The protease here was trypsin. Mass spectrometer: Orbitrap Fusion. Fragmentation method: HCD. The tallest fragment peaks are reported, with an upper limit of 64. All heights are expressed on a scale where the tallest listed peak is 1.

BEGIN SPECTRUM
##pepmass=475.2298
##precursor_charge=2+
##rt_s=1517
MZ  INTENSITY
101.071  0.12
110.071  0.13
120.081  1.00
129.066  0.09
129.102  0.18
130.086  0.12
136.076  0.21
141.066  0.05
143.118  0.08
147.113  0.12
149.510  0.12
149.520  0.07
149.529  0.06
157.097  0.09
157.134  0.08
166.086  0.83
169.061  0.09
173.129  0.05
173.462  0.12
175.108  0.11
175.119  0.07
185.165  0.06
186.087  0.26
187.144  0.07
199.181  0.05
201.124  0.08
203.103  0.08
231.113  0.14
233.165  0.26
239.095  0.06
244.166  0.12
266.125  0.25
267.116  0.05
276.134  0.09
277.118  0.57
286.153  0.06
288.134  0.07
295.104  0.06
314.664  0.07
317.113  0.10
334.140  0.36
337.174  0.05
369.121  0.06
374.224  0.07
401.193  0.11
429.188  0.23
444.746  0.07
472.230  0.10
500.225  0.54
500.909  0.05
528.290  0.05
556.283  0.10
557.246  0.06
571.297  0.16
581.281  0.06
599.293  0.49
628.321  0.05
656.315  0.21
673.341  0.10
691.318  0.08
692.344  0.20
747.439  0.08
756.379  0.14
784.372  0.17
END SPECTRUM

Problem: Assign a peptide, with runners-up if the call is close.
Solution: AGHYAVGQF
Reliability: 99%

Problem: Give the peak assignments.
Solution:
120.081,imm(F)
166.086,y1
277.118,y2-17
500.225,b5
599.293,b6
334.140,y3-17
186.087,int. GQ
266.125,b3
429.188,b4
656.315,b7
136.076,imm(Y)
129.102,int. VG-28
784.372,b8
571.297,a6
756.379,a8
110.071,imm(H)
101.071,a2
401.193,a4
472.230,a5
157.097,int. VG
276.134,y2-18
129.066,b2
581.281,b6-18
628.321,a7